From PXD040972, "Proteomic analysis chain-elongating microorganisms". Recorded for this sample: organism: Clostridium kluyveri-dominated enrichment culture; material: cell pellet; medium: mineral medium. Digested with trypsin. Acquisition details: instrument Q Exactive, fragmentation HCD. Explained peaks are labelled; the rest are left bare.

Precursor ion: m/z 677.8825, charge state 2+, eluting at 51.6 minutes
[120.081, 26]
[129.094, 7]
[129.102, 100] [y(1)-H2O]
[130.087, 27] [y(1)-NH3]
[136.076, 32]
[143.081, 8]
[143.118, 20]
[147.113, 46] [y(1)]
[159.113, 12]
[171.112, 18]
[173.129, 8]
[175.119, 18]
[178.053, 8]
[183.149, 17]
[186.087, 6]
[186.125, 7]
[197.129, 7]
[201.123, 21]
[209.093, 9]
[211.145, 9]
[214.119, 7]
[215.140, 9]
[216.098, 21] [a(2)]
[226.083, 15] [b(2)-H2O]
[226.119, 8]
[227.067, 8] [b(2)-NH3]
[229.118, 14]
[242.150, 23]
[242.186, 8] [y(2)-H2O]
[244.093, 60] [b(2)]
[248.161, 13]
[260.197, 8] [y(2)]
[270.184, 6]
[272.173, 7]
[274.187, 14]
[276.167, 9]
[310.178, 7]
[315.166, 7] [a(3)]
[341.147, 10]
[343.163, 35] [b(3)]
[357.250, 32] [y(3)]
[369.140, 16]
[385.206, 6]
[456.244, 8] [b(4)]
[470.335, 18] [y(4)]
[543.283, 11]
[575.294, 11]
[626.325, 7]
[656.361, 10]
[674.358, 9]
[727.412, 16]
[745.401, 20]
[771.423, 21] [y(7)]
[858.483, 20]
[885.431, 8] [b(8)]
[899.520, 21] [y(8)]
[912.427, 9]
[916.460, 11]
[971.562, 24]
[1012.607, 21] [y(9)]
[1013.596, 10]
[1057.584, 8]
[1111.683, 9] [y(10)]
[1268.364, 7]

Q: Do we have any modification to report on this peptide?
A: Modifications to report: none.

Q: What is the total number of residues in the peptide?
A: Its length is 12 residues.

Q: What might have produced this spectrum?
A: NEVLKGEDLPIK [0.99]

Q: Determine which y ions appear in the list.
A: y1, y2, y3, y4, y7, y8, y9 and y10.

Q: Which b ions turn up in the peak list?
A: b2, b3, b4 and b8.

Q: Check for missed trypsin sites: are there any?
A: missed=1; after K5.

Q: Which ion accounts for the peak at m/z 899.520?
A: The peak at m/z 899.520 is assigned to y(8), which represents the last 8 residues (KGEDLPIK), charge 1+.